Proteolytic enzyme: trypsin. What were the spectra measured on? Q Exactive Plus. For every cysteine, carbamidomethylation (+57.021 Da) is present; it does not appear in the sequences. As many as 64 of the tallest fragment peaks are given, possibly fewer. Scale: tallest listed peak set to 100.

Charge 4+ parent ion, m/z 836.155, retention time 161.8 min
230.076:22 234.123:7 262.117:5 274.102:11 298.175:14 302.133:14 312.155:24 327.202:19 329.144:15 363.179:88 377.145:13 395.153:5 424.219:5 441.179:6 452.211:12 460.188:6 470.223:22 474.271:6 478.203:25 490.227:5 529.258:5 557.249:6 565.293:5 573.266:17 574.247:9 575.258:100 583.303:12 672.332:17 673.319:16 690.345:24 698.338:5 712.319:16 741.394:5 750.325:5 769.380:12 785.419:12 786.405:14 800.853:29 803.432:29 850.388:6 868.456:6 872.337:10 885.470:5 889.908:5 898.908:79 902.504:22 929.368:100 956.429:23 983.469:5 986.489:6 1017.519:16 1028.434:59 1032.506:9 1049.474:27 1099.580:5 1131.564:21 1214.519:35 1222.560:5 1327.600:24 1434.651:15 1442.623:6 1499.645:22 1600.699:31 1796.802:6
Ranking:
#1 VLNFDTLVDNISVDPVTGDLWVGCHPN[+0.9840]GMR (prob. 0.99)
Mods: deamidation on N27
Molecular formula: C146H225N39O47S2
Calculated monoisotopic mass: 3340.5856 Da
Cleavages seen: 23 of 29
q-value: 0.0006
Precursor neutral mass: 3340.591 Da
Annotation:
230.076 22 int(DN)
234.123 7 int(NF-CO)
262.117 5 int(NF)
274.102 11 int(TGD)
298.175 14 int(PVT)
302.133 14 int(SVD)
312.155 24 int(VDP)
327.202 19 b3+
329.144 15 int(VDN)
363.179 88 y3+
377.145 13 int(NFD)
395.153 5 n/a
424.219 5 n/a
441.179 6 n/a
452.211 12 n/a
460.188 6 n/a
470.223 22 int(PVTGD)
474.271 6 b4+
478.203 25 y4+
490.227 5 int(LNFD)
529.258 5 n/a
557.249 6 n/a
565.293 5 n/a
573.266 17 n/a
574.247 9 n/a
575.258 100 y5+
583.303 12 int(PVTGDL)
672.332 17 b6-H2O+
673.319 16 b6-NH3+
690.345 24 b6+
698.338 5 n/a
712.319 16 y6+
741.394 5 n/a
750.325 5 y13++
769.380 12 n/a
785.419 12 b7-H2O+
786.405 14 b7-NH3+
800.853 29 y14++
803.432 29 b7+
850.388 6 y15++
868.456 6 n/a
872.337 10 y7+
885.470 5 b8-NH3+
889.908 5 y16-H2O++
898.908 79 y16++
902.504 22 b8+
929.368 100 y8+
956.429 23 y17++
983.469 5 n/a
986.489 6 n/a
1017.519 16 b9+
1028.434 59 y9+
1032.506 9 n/a
1049.474 27 y19++
1099.580 5 n/a
1131.564 21 b10+
1214.519 35 y10+
1222.560 5 n/a
1327.600 24 y11+
1434.651 15 y26++
1442.623 6 y12+
1499.645 22 y13+
1600.699 31 y14+
1796.802 6 y16+